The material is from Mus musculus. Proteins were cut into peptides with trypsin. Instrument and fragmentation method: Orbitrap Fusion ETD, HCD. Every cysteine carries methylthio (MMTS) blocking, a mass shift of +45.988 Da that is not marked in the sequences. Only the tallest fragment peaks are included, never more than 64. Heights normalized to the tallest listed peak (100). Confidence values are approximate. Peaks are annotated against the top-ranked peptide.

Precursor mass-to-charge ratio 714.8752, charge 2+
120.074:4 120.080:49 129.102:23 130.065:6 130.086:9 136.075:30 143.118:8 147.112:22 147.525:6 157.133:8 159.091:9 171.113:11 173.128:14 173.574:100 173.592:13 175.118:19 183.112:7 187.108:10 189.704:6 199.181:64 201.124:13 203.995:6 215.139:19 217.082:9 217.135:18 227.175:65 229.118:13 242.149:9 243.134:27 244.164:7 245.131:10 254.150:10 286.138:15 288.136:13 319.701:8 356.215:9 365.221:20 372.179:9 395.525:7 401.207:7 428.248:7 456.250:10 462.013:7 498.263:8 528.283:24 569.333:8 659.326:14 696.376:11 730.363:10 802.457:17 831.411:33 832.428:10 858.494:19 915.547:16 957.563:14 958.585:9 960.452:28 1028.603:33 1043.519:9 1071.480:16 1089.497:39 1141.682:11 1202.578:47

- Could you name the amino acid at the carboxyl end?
  Lysine (K)

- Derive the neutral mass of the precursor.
  1427.736 Da = 2 × (m/z − 1.00728).

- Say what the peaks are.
  147.112 -> y1+, 365.221 -> y3+, 528.283 -> y4+, 659.326 -> y5+, 730.363 -> y6+, 831.411 -> y7+, 960.452 -> y8+, 1089.497 -> y9+, 1202.578 -> y10+, 227.175 -> b2+, 129.102 -> y1-H2O+, 130.086 -> y1-NH3+, 201.124 -> y2-NH3+, 1071.480 -> y9-H2O+, 199.181 -> a2+, 215.139 -> LE-CO internal, 243.134 -> LE internal, 372.179 -> LEE internal, 120.080 -> imm. F, 136.075 -> imm. Y

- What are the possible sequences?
    ILLEETAMYFAK (near certain, 99%)

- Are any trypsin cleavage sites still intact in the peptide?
  No.

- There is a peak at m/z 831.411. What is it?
  What appears at m/z 831.411 is y7+, namely the last 7 residues (TAMYFAK), charge 1+.